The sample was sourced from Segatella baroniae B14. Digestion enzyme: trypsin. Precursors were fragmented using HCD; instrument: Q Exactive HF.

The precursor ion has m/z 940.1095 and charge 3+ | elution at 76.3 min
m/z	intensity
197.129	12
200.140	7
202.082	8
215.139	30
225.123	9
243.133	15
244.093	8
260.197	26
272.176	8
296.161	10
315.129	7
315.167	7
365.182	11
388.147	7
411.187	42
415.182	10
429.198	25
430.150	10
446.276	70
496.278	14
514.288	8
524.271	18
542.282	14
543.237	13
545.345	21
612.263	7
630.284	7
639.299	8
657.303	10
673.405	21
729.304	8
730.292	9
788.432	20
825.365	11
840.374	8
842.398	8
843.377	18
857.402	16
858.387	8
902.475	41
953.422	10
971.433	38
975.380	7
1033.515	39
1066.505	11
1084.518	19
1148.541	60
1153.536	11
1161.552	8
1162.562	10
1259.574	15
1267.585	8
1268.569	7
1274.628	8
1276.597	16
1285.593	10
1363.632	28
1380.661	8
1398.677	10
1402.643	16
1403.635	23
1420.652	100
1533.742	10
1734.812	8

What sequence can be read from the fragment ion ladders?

The 3+ precursor ion, m/z 940.1095, has neutral mass 2817.307 Da.

The y series is read from the C-terminus and starts from water plus a proton (19.018):
y2 260.197: +241.179 = a gap (could be K + L/I, in either order)
y3 446.276: +186.079 = W
y4 545.345: +99.069 = V
y5 673.405: +128.060 = Q
y6 788.432: +115.027 = D
y7 902.475: +114.043 = N
y8 1033.515: +131.040 = M
y9 1148.541: +115.026 = D
y10 1276.597: +128.056 = Q
y11 1363.632: +87.035 = S
y12 1420.652: +57.020 = G
y13 1533.742: +113.090 = L/I
y15 1734.812: +201.070 = a gap (could be N + S, in either order)
Interval from the last y ion to the full peptide (MH+): 1083.50 = a stretch of undetermined residues

b fragments, read from the N-terminus, starting with one proton (1.007):
b2 243.133: +242.126 = a gap (could be E + L/I, or K + N, in either order)
b(n) 429.198: +186.065 = a gap (could be W, or A + D, or E + G, in either order)
b(n) 542.282: +113.084 = L/I
b(n) 657.303: +115.021 = D
b(n) 843.377: +186.074 = a gap (could be W, or A + D, or E + G, in either order)
b(n) 971.433: +128.056 = Q
b(n) 1084.518: +113.085 = L/I
b(n) 1285.593: +201.075 = a gap (could be N + S, in either order)
b(n) 1398.677: +113.084 = L/I

These singly charged ions give only part of the sequence: <gap 242.126><gap 186.065>LD<gap 186.074>QL<gap 201.075>LGSQDMNDQVW<gap 241.179>. Any L could be I.

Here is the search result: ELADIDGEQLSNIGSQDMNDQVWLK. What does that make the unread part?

242.126 Da is EL, whose residues add up to 242.127.
186.065 Da is AD, whose residues add up to 186.064.
186.074 Da is GE, whose residues add up to 186.064.
201.075 Da is SN, whose residues add up to 201.075.
241.179 Da is LK, whose residues add up to 241.179.
The whole peptide comes to 2817.313 Da, against 2817.307 measured.

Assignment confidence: secure, 99%
Marked peaks:
260.197	y2
446.276	y3
545.345	y4
673.405	y5
788.432	y6
902.475	y7
1033.515	y8
1148.541	y9
1276.597	y10
1363.632	y11
1420.652	y12
1533.742	y13
1734.812	y15
243.133	b2
429.198	b4
542.282	b5
657.303	b6
843.377	b8
971.433	b9
1084.518	b10
1285.593	b12
1398.677	b13
1259.574	y10-NH3
630.284	y10-NH3++
1402.643	y12-H2O
1403.635	y12-NH3
225.123	b2-H2O
296.161	b3-H2O
411.187	b4-H2O
524.271	b5-H2O
639.299	b6-H2O
825.365	b8-H2O
953.422	b9-H2O
1066.505	b10-H2O
1153.536	b11-H2O
1267.585	b12-H2O
1268.569	b12-NH3
1380.661	b13-H2O
215.139	a2
514.288	a5
202.082	int SN
244.093	int QD
315.129	int GEQ
315.167	int LSN
388.147	int GSQD
415.182	int ADID